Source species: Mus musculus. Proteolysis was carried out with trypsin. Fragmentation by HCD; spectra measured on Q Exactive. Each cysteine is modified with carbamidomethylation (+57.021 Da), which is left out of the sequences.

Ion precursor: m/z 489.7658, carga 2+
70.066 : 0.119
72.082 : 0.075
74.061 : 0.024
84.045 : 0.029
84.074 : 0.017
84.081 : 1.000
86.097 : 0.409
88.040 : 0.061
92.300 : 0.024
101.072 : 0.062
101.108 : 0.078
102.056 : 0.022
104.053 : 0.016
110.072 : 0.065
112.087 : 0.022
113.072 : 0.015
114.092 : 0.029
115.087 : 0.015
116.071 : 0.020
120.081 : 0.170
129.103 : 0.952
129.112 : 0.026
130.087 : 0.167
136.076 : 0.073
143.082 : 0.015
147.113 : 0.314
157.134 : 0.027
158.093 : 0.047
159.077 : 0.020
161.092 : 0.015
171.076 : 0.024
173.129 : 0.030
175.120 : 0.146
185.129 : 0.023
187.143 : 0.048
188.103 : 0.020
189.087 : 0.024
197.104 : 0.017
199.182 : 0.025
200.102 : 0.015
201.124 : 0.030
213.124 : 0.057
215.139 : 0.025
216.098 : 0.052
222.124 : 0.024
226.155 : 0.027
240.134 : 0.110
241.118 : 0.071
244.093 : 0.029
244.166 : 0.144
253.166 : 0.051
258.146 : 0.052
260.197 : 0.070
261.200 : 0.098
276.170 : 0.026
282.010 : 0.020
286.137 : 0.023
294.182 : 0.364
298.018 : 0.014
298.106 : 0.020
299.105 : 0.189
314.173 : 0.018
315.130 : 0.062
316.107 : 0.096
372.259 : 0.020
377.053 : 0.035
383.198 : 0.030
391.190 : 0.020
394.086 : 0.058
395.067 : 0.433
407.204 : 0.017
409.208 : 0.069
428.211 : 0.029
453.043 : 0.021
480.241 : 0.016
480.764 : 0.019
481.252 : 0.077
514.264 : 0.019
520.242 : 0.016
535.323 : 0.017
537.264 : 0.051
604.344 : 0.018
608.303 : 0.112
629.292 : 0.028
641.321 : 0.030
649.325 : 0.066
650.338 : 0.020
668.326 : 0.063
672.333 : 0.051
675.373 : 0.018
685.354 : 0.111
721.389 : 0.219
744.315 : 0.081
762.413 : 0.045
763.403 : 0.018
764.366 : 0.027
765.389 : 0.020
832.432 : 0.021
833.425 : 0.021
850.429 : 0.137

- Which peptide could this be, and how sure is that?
  KELASSSTR (confident, 99%)

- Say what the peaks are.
  Imm-T 74.061 | Imm-E-H2O 84.045 | Imm-K-NH3 84.081 | Imm-L/I 86.097 | a1+ 101.108 | Imm-E 102.056 | Imm-R-NH3 112.087 | Imm-R 129.112 | y1-NH3+ 158.093 | y1+ 175.120 | b4-NH3++ 213.124 | b2-H2O+ 240.134 | b2-NH3+ 241.118 | b2+ 258.146 | y2+ 276.170 | internal ELA 314.173 | p-H2O++ 480.764 | p-NH3++ 481.252 | y5-NH3+ 520.242 | y5+ 537.264 | y6+ 608.303 | b7-H2O+ 685.354 | y7+ 721.389 | y8+ 850.429

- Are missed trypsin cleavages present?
  No cut occurred after K1, so the count is 1.

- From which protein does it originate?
  Collagen alpha-1(XVII) chain (Col17a1, Q07563), residues 125 to 133.

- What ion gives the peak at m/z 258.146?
  m/z 258.146 is identified as b2+, representing the first 2 residues (KE), charge 1+.

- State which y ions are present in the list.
  y1, y2, y5, y6, y7 and y8.